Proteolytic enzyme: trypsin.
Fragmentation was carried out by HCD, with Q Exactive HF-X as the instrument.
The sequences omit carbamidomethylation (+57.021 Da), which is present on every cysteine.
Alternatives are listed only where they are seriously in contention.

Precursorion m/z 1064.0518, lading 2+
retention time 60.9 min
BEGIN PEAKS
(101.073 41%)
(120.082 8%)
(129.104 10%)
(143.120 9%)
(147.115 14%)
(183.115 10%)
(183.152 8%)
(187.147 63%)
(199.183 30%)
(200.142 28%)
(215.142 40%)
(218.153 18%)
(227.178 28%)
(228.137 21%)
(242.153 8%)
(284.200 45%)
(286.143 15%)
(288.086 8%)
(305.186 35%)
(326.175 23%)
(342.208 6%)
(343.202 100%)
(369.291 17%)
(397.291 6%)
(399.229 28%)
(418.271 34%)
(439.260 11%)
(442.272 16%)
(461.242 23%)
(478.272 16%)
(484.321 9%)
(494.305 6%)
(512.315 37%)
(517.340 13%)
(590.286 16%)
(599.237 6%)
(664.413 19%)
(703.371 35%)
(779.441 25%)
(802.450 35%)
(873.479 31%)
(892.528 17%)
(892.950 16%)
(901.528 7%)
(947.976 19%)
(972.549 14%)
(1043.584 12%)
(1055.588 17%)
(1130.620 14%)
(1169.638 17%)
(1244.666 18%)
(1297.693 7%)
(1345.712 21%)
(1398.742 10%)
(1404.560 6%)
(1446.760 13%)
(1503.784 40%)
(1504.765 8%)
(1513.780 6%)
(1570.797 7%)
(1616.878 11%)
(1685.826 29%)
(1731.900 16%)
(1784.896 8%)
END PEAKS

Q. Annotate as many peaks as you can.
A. {"147.115": "y1", "218.153": "y2", "305.186": "y3", "418.271": "y4", "517.340": "y5", "664.413": "y6", "779.441": "y7", "892.528": "y8", "1055.588": "y9", "1169.638": "y10", "1297.693": "y11", "1398.742": "y12", "1513.780": "y13", "1570.797": "y14", "1685.826": "y15", "1784.896": "y16", "892.950": "y16^2+", "215.142": "b2", "343.202": "b3", "442.272": "b4", "129.104": "y1-H2O", "200.142": "y2-H2O", "947.976": "y17-H2O^2+", "326.175": "b3-NH3", "187.147": "a2", "228.137": "internal-QV", "242.153": "internal-IQ", "288.086": "internal-N[Deamidated]GD", "101.073": "imm Q", "120.082": "imm F"}

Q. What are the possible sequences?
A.
#1 TIQVN[Deamidated]GDTQNYIDFVLSAK | 99%

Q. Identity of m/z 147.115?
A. The signal at m/z 147.115 corresponds to y1, namely the last residue (K), charge 1+.

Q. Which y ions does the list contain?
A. y1, y2, y3, y4, y5, y6, y7, y8, y9, y10, y11, y12, y13, y14, y15 and y16.

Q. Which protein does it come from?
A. NlpC/P60 family protein (RAK27_08895, A0AAW9JQM7, Carnobacterium maltaromaticum), residues 109 to 127.